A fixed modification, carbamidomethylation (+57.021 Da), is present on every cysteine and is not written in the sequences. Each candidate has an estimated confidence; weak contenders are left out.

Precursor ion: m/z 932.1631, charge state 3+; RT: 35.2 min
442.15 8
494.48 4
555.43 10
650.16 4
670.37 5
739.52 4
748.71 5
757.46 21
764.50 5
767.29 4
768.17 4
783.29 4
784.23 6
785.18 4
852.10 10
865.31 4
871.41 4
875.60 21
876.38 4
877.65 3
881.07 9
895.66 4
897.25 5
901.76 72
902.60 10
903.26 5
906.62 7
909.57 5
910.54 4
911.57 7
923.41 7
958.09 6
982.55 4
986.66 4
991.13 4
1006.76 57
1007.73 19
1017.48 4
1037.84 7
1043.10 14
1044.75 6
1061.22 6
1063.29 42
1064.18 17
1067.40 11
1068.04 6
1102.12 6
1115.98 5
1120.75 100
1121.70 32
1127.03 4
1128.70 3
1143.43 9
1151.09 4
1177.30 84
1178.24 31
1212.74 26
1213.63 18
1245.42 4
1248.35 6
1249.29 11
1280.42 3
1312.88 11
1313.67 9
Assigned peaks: {"y16^2+": 852.10, "y17^2+ +V": 901.76, "y18^2+ +L": 958.09, "y19^2+ +P": 1006.76, "y20^2+ +L": 1063.29, "y21^2+ +D": 1120.75, "y22^2+ +I": 1177.30, "y23^2+ +A": 1212.74, "y24^2+ +A": 1248.35, "y25^2+ +E": 1312.88, "y25^3+": 875.60, "b5": 442.15, "b6 +I": 555.43, "b7 +D": 670.37, "b8 +L": 783.29, "b18-H2O^2+": 881.07, "b21-H2O^2+ or b21-NH3^2+": 1067.40}
Putative peptide: AVEAAIDLPLVVAGCNNAEKDGDLLVK
P(correct): 0.90
Next best: none in contention
PTMs: only the fixed ones; Elemental formula: C121H204N32O41S; Mass error: +3.3 ppm; Explained intensity: 57%; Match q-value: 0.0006

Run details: The sample originates from Eubacterium limosum. Sample details: strain: ATCC 8486; genome: CP019962.1; material: cells; treatment: gamma-butyrobetaine as growth substrate; dose: 50 mM; medium: defined anaerobic low salt medium. Proteins were proteolysed with trypsin. Run on Orbitrap Fusion. Low-resolution MS/MS; allow 0.5 m/z on fragment masses.